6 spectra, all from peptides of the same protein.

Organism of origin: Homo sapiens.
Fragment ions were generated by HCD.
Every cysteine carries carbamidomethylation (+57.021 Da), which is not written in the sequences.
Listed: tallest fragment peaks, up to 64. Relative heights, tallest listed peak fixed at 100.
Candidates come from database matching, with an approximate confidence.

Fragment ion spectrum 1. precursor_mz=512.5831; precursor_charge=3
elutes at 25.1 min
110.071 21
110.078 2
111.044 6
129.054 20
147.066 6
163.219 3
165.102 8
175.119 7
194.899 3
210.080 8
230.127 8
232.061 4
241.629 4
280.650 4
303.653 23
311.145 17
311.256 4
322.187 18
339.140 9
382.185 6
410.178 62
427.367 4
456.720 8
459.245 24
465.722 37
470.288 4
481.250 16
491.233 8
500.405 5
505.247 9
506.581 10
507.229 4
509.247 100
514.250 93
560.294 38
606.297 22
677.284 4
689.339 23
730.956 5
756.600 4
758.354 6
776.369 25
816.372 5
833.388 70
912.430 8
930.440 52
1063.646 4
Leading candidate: SGGHAVPPGSETHFR
Probability correct: 0.99
Fragment ions:
110.071 21 [imm. H]
110.078 2 [n/a]
111.044 6 [n/a]
129.054 20 [n/a]
147.066 6 [n/a]
163.219 3 [n/a]
165.102 8 [n/a]
175.119 7 [y1]
194.899 3 [n/a]
210.080 8 [n/a]
230.127 8 [y3++]
232.061 4 [n/a]
241.629 4 [n/a]
280.650 4 [y4++]
303.653 23 [b7++]
311.145 17 [a4]
311.256 4 [n/a]
322.187 18 [y2]
339.140 9 [b4]
382.185 6 [a5]
410.178 62 [b5]
427.367 4 [n/a]
456.720 8 [y8-H2O++]
459.245 24 [y3]
465.722 37 [y8++]
470.288 4 [n/a]
481.250 16 [a6]
491.233 8 [b6-H2O]
500.405 5 [n/a]
505.247 9 [y9-H2O++]
506.581 10 [precursor-H2O+++]
507.229 4 [n/a]
509.247 100 [b6]
514.250 93 [y9++]
560.294 38 [y4]
606.297 22 [b7]
677.284 4 [n/a]
689.339 23 [y5]
730.956 5 [n/a]
756.600 4 [n/a]
758.354 6 [y6-H2O]
776.369 25 [y6]
816.372 5 [n/a]
833.388 70 [y7]
912.430 8 [y8-H2O]
930.440 52 [y8]
1063.646 4 [n/a]

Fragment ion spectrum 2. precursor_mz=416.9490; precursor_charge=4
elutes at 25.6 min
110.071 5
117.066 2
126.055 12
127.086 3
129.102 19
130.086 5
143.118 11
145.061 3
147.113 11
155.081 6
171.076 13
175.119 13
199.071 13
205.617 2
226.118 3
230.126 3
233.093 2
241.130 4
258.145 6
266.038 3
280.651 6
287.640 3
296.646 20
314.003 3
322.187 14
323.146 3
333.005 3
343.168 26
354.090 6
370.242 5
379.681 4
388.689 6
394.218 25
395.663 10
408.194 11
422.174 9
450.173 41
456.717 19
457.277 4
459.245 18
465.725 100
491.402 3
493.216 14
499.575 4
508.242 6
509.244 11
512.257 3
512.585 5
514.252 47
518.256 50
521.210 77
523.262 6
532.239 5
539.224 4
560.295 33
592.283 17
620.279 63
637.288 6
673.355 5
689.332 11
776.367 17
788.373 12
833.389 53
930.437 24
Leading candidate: ESGGHAVPPGSETHFR
Probability correct: 0.99
Fragment ions:
110.071 5 [imm. H]
117.066 2 [int(SG-CO)]
126.055 12 [n/a]
127.086 3 [int(PG-CO)]
129.102 19 [n/a]
130.086 5 [n/a]
143.118 11 [n/a]
145.061 3 [int(SG)]
147.113 11 [n/a]
155.081 6 [int(PG)]
171.076 13 [n/a]
175.119 13 [y1]
199.071 13 [b2-H2O]
205.617 2 [n/a]
226.118 3 [n/a]
230.126 3 [y3++]
233.093 2 [n/a]
241.130 4 [n/a]
258.145 6 [n/a]
266.038 3 [n/a]
280.651 6 [y4++]
287.640 3 [n/a]
296.646 20 [n/a]
314.003 3 [n/a]
322.187 14 [y2]
323.146 3 [int(GGHA)]
333.005 3 [n/a]
343.168 26 [y9+++]
354.090 6 [n/a]
370.242 5 [n/a]
379.681 4 [y6-H2O++]
388.689 6 [y6++]
394.218 25 [n/a]
395.663 10 [n/a]
408.194 11 [y7-H2O++]
422.174 9 [n/a]
450.173 41 [b5-H2O]
456.717 19 [y8-H2O++]
457.277 4 [n/a]
459.245 18 [y3]
465.725 100 [y8++]
491.402 3 [n/a]
493.216 14 [n/a]
499.575 4 [n/a]
508.242 6 [n/a]
509.244 11 [n/a]
512.257 3 [n/a]
512.585 5 [y15+++]
514.252 47 [y9++]
518.256 50 [n/a]
521.210 77 [b6-H2O]
523.262 6 [n/a]
532.239 5 [n/a]
539.224 4 [b6]
560.295 33 [y4]
592.283 17 [n/a]
620.279 63 [b7-H2O]
637.288 6 [n/a]
673.355 5 [n/a]
689.332 11 [y5]
776.367 17 [y6]
788.373 12 [n/a]
833.389 53 [y7]
930.437 24 [y8]

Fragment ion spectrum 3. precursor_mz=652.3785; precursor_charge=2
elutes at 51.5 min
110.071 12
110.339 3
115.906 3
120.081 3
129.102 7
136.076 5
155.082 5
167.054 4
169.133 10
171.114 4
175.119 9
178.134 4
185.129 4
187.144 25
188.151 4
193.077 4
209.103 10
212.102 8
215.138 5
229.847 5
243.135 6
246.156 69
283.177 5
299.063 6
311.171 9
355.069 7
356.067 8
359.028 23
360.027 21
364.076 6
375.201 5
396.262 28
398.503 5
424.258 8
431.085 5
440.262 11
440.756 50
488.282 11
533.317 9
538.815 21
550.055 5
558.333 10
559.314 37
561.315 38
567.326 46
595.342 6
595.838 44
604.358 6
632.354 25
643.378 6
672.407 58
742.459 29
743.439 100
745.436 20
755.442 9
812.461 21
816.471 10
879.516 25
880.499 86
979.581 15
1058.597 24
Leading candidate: LGGPVHALAIQ[+0.9840]AR
Probability correct: 0.99
Fragment ions:
110.071 12 [imm. H]
110.339 3 [n/a]
115.906 3 [n/a]
120.081 3 [n/a]
129.102 7 [n/a]
136.076 5 [n/a]
155.082 5 [int(GP)]
167.054 4 [n/a]
169.133 10 [n/a]
171.114 4 [b2]
175.119 9 [y1]
178.134 4 [n/a]
185.129 4 [int(AL)]
187.144 25 [n/a]
188.151 4 [n/a]
193.077 4 [n/a]
209.103 10 [int(HA)]
212.102 8 [int(GGP)]
215.138 5 [int(IQ[+0.9840]-CO)]
229.847 5 [n/a]
243.135 6 [int(IQ[+0.9840])]
246.156 69 [y2]
283.177 5 [n/a]
299.063 6 [n/a]
311.171 9 [int(GGPV)]
355.069 7 [n/a]
356.067 8 [n/a]
359.028 23 [n/a]
360.027 21 [n/a]
364.076 6 [n/a]
375.201 5 [y3]
396.262 28 [a5]
398.503 5 [n/a]
424.258 8 [b5]
431.085 5 [n/a]
440.262 11 [n/a]
440.756 50 [y8++]
488.282 11 [y4]
533.317 9 [a6]
538.815 21 [y10++]
550.055 5 [n/a]
558.333 10 [n/a]
559.314 37 [y5]
561.315 38 [b6]
567.326 46 [y11++]
595.342 6 [n/a]
595.838 44 [y12++]
604.358 6 [a7]
632.354 25 [b7]
643.378 6 [precursor-H2O++]
672.407 58 [y6]
742.459 29 [n/a]
743.439 100 [y7]
745.436 20 [b8]
755.442 9 [n/a]
812.461 21 [n/a]
816.471 10 [b9]
879.516 25 [n/a]
880.499 86 [y8]
979.581 15 [y9]
1058.597 24 [b11]

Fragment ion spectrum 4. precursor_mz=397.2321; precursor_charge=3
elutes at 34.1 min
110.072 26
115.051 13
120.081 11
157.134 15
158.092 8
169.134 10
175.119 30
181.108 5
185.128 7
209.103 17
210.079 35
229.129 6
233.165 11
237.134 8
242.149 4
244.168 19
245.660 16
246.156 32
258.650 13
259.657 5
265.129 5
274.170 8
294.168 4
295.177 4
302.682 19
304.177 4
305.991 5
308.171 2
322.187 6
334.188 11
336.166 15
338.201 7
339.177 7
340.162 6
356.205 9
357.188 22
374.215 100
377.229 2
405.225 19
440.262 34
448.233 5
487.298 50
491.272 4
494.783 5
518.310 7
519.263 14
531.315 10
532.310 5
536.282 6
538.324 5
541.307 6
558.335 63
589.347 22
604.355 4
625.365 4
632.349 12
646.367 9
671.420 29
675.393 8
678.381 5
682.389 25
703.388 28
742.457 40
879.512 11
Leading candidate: GGPVHALAIQAR
Probability correct: 0.99
Fragment ions:
110.072 26 [imm. H]
115.051 13 [b2]
120.081 11 [n/a]
157.134 15 [int(AL-CO)]
158.092 8 [y1-NH3]
169.134 10 [n/a]
175.119 30 [y1]
181.108 5 [int(HA-CO)]
185.128 7 [int(AL)]
209.103 17 [int(HA)]
210.079 35 [n/a]
229.129 6 [y2-NH3]
233.165 11 [n/a]
237.134 8 [int(VH)]
242.149 4 [int(IQ)]
244.168 19 [n/a]
245.660 16 [n/a]
246.156 32 [y2]
258.650 13 [n/a]
259.657 5 [n/a]
265.129 5 [n/a]
274.170 8 [n/a]
294.168 4 [n/a]
295.177 4 [n/a]
302.682 19 [n/a]
304.177 4 [n/a]
305.991 5 [n/a]
308.171 2 [int(VHA)]
322.187 6 [int(HAL)]
334.188 11 [int(PVH)]
336.166 15 [n/a]
338.201 7 [n/a]
339.177 7 [n/a]
340.162 6 [n/a]
356.205 9 [y3-H2O]
357.188 22 [y3-NH3]
374.215 100 [y3]
377.229 2 [n/a]
405.225 19 [int(PVHA)]
440.262 34 [y8++]
448.233 5 [b5]
487.298 50 [y4]
491.272 4 [a6]
494.783 5 [n/a]
518.310 7 [int(PVHAL)]
519.263 14 [b6]
531.315 10 [n/a]
532.310 5 [n/a]
536.282 6 [n/a]
538.324 5 [y10++]
541.307 6 [y5-NH3]
558.335 63 [y5]
589.347 22 [int(PVHALA)]
604.355 4 [a7]
625.365 4 [n/a]
632.349 12 [b7]
646.367 9 [n/a]
671.420 29 [y6]
675.393 8 [a8]
678.381 5 [n/a]
682.389 25 [n/a]
703.388 28 [b8]
742.457 40 [y7]
879.512 11 [y8]

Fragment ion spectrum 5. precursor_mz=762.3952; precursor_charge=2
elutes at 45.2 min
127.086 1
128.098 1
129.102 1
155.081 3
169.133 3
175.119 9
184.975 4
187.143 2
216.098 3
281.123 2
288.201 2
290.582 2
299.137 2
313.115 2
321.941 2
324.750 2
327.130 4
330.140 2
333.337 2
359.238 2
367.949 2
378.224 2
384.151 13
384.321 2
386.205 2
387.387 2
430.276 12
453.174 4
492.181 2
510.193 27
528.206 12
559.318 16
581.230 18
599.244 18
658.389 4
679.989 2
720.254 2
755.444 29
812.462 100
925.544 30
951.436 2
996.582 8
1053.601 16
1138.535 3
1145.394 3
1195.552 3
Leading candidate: [-17.0265]-QGSAGSGAIGPVEAAIR
Probability correct: 0.99
Fragment ions:
127.086 1 [int(GP-CO)]
128.098 1 [n/a]
129.102 1 [n/a]
155.081 3 [int(GP)]
169.133 3 [n/a]
175.119 9 [y1]
184.975 4 [n/a]
187.143 2 [n/a]
216.098 3 [int(GSA)]
281.123 2 [n/a]
288.201 2 [y2]
290.582 2 [n/a]
299.137 2 [a4]
313.115 2 [n/a]
321.941 2 [n/a]
324.750 2 [n/a]
327.130 4 [b4]
330.140 2 [n/a]
333.337 2 [n/a]
359.238 2 [y3]
367.949 2 [n/a]
378.224 2 [n/a]
384.151 13 [b5]
384.321 2 [n/a]
386.205 2 [n/a]
387.387 2 [n/a]
430.276 12 [y4]
453.174 4 [b6-H2O]
492.181 2 [n/a]
510.193 27 [b7-H2O]
528.206 12 [b7]
559.318 16 [y5]
581.230 18 [b8-H2O]
599.244 18 [b8]
658.389 4 [y6]
679.989 2 [n/a]
720.254 2 [n/a]
755.444 29 [y7]
812.462 100 [y8]
925.544 30 [y9]
951.436 2 [n/a]
996.582 8 [y10]
1053.601 16 [y11]
1138.535 3 [n/a]
1145.394 3 [n/a]
1195.552 3 [n/a]

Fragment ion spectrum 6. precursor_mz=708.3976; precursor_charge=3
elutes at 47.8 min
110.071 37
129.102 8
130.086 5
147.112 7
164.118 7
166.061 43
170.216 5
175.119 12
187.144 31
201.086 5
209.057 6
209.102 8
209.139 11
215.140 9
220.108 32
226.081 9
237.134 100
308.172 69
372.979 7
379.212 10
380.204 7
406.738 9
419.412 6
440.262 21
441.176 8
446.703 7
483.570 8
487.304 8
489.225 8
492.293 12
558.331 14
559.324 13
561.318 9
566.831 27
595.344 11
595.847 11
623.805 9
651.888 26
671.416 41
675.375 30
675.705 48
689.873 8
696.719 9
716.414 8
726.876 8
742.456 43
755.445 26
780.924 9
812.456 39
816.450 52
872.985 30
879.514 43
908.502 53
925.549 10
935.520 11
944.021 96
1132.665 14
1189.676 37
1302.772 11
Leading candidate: VHAALAEELGGPVHALAIQAR
Probability correct: 0.99
Fragment ions:
110.071 37 [imm. H]
129.102 8 [n/a]
130.086 5 [n/a]
147.112 7 [n/a]
164.118 7 [n/a]
166.061 43 [n/a]
170.216 5 [n/a]
175.119 12 [y1]
187.144 31 [n/a]
201.086 5 [int(AE)]
209.057 6 [n/a]
209.102 8 [int(HA)]
209.139 11 [a2]
215.140 9 [n/a]
220.108 32 [n/a]
226.081 9 [n/a]
237.134 100 [b2]
308.172 69 [b3]
372.979 7 [n/a]
379.212 10 [b4]
380.204 7 [n/a]
406.738 9 [n/a]
419.412 6 [n/a]
440.262 21 [y8++]
441.176 8 [n/a]
446.703 7 [n/a]
483.570 8 [n/a]
487.304 8 [y4]
489.225 8 [n/a]
492.293 12 [b5]
558.331 14 [y5]
559.324 13 [n/a]
561.318 9 [n/a]
566.831 27 [y11++]
595.344 11 [y12++]
595.847 11 [y12++ iso1]
623.805 9 [n/a]
651.888 26 [y13++]
671.416 41 [y6]
675.375 30 [y20+++]
675.705 48 [y20+++ iso1]
689.873 8 [n/a]
696.719 9 [n/a]
716.414 8 [y14++]
726.876 8 [b15++]
742.456 43 [y7]
755.445 26 [n/a]
780.924 9 [y15++]
812.456 39 [n/a]
816.450 52 [y16++]
872.985 30 [y17++]
879.514 43 [y8]
908.502 53 [y18++]
925.549 10 [n/a]
935.520 11 [y19-NH3++]
944.021 96 [y19++]
1132.665 14 [y11]
1189.676 37 [y12]
1302.772 11 [y13]

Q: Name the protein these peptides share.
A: BolA-like protein 1 (BOLA1, Q9Y3E2).

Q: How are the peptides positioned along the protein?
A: QGSAGSGAIGPVEAAIR (21-37), ESGGHAVPPGSETHFR (54-69), SGGHAVPPGSETHFR (55-69), VHAALAEELGGPVHALAIQAR (89-109), LGGPVHALAIQAR (97-109), GGPVHALAIQAR (98-109).

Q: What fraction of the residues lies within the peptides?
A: Of the 137 residues in the protein, the peptides cover 54, or 39%.